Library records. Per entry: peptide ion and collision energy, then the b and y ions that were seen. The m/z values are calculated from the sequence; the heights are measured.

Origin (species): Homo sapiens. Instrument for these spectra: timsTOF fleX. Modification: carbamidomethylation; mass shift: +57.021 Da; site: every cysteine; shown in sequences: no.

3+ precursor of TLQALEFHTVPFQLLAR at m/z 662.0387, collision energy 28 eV
peak 343.198 38 "b3"
peak 414.235 84 "b4"
peak 422.756 31 "y7^2+"
peak 472.324 46 "y4"
peak 521.272 67 "b9^2+"
peak 591.343 57 "y10^2+"
peak 600.383 51 "y5"
peak 656.361 43 "b6"
peak 664.877 18 "y11^2+"
peak 729.399 46 "y12^2+"
peak 785.941 38 "y13^2+"
peak 821.459 56 "y14^2+"
peak 844.504 38 "y7"
peak 885.489 100 "y15^2+"
peak 942.031 40 "y16^2+"
peak 943.572 8 "y8"
peak 1041.536 32 "b9"
peak 1044.620 19 "y9"
peak 1140.605 73 "b10"
peak 1181.679 52 "y10"
peak 1384.726 35 "b12"

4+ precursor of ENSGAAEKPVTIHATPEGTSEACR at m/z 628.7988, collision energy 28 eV
peak 406.187 73 "y3"
peak 459.183 67 "b5"
peak 535.229 92 "y4"
peak 622.261 83 "y5"
peak 667.839 48 "b13^2+"
peak 765.354 100 "y14^2+"
peak 780.331 30 "y7"
peak 863.415 47 "y16^2+"
peak 895.439 47 "b18^2+"
peak 989.479 21 "b20^2+"
peak 1006.426 42 "y9"

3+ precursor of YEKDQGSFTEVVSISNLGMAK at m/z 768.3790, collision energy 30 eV
peak 349.190 40 "y3"
peak 406.212 26 "y4"
peak 417.231 12 "y8^2+"
peak 460.747 69 "y9^2+"
peak 510.281 46 "y10^2+"
peak 519.296 25 "y5"
peak 528.735 36 "b9^2+"
peak 559.816 48 "y11^2+"
peak 593.257 52 "b10^2+"
peak 624.337 68 "y12^2+"
peak 633.339 32 "y6"
peak 642.791 51 "b11^2+"
peak 664.294 7 "b5"
peak 674.861 28 "y13^2+"
peak 692.325 44 "b12^2+"
peak 720.371 100 "y7"
peak 735.841 58 "b13^2+"
peak 792.383 48 "b14^2+"
peak 808.347 7 "b7"
peak 820.422 6 "y16^2+"
peak 833.455 34 "y8"
peak 920.487 34 "y9"
peak 949.463 37 "b17^2+"
peak 955.416 16 "b8"
peak 1019.555 44 "y10"
peak 1043.494 29 "b19^2+"
peak 1056.463 25 "b9"
peak 1118.624 6 "y11"
peak 1185.506 27 "b10"
peak 1284.574 6 "b11"
peak 1383.643 7 "b12"

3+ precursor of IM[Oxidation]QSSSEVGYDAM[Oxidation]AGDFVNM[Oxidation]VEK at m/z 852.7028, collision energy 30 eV
peak 276.155 41 "y2"
peak 375.224 58 "y3"
peak 389.185 37 "b3"
peak 476.217 49 "b4"
peak 522.259 57 "y4"
peak 563.249 56 "b5"
peak 563.266 39 "y10^2+"
peak 636.302 46 "y5"
peak 636.784 46 "y11^2+"
peak 650.281 25 "b6"
peak 672.302 46 "y12^2+"
peak 729.816 6 "y13^2+"
peak 735.371 26 "y6"
peak 779.324 24 "b7"
peak 811.347 31 "y14^2+"
peak 839.858 100 "y15^2+"
peak 878.392 64 "b8"
peak 882.439 32 "y7"
peak 889.392 16 "y16^2+"
peak 935.414 29 "b9"
peak 997.430 25 "y18^2+"
peak 997.466 88 "y8"
peak 1040.946 25 "y19^2+"
peak 1054.487 21 "y9"
peak 1098.477 28 "b10"
peak 1125.525 14 "y10"
peak 1213.504 17 "b11"
peak 1272.560 28 "y11"
peak 1284.541 34 "b12"
peak 1343.597 26 "y12"
peak 1431.577 8 "b13"
peak 1458.624 9 "y13"

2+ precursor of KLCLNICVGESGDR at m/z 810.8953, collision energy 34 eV
peak 434.199 100 "y4"
peak 515.301 50 "b4"
peak 620.263 50 "y6"
peak 742.428 36 "b6"
peak 879.362 27 "y8"
peak 902.459 34 "b7"
peak 992.447 69 "y9"
peak 1001.527 65 "b8"
peak 1106.490 30 "y10"
peak 1379.604 16 "y12"

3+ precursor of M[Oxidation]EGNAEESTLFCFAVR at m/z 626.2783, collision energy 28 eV
peak 400.200 100 "y6^2+"
peak 492.293 37 "y4"
peak 648.229 37 "b6"
peak 652.324 39 "y5"
peak 777.272 48 "b7"
peak 799.392 31 "y6"
peak 912.476 37 "y7"
peak 965.352 48 "b9"
peak 1078.436 26 "b10"
peak 1100.556 29 "y9"

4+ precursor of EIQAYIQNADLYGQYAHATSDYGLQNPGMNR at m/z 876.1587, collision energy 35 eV
peak 442.230 70 "b4"
peak 574.277 65 "y5"
peak 816.378 38 "y7"
peak 960.479 100 "b8"
peak 986.484 35 "y9"
peak 989.968 40 "b17^2+"
peak 1025.487 22 "b18^2+"